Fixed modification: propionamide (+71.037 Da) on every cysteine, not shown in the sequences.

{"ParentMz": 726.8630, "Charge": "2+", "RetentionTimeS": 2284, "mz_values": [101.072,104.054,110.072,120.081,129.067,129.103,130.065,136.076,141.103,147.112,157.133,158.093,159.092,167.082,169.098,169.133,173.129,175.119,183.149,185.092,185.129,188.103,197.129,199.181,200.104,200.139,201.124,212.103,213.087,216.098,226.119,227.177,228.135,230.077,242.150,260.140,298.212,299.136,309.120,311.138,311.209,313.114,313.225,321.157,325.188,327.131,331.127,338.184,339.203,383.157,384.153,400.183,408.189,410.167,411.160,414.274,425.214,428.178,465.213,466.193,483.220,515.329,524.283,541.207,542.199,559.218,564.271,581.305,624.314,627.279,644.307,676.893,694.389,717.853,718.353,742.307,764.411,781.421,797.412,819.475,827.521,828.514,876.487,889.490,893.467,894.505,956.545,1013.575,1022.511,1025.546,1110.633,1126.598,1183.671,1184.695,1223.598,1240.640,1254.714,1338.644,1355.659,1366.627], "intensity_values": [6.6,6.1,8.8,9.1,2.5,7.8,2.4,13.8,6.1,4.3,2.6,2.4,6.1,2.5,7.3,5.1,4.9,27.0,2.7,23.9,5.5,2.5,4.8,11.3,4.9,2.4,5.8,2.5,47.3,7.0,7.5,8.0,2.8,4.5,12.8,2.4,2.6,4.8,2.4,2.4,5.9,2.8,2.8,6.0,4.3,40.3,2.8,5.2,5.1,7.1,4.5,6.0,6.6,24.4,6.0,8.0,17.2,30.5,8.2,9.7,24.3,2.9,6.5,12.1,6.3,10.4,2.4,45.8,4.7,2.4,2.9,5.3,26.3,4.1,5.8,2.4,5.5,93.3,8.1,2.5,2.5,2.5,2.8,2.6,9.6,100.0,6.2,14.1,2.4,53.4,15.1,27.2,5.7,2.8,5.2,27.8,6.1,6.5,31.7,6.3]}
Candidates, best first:
1) PDNTMLSLGVSYR (prob. 0.99)
Molecular formula: C62H101N17O21S
Precursor mass error: +2.5 ppm
Intensity explained: 68%
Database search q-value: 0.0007
Neutral mass: 1451.711 Da
Order taken from the database: none
Ions assigned: 175.12: y1, 338.18: y2, 425.21: y3, 524.28: y4, 581.31: y5, 694.39: y6, 781.42: y7, 894.51: y8, 1025.55: y9, 1126.60: y10, 1240.64: y11, 1355.66: y12, 213.09: b2, 327.13: b3, 428.18: b4, 559.22: b5, 158.09: y1-NH3, 321.16: y2-NH3, 408.19: y3-NH3, 876.49: y8-H2O, 1338.64: y12-NH3, 309.12: b3-H2O, 410.17: b4-H2O, 541.21: b5-H2O, 742.31: b7-NH3, 185.09: a2, 299.14: a3, 400.18: a4, 717.85: precursor-H2O 2+, 718.35: precursor-NH3 2+, 173.13: int. LS-CO, 188.10: int. NT-CO, 201.12: int. LS, 216.10: int. NT, 230.08: int. DN, 313.11: int. DNT-H2O, 331.13: int. DNT, 104.05: Imm-M, 136.08: Imm-Y

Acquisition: Protease used: trypsin. Instrument for these spectra: Q Exactive.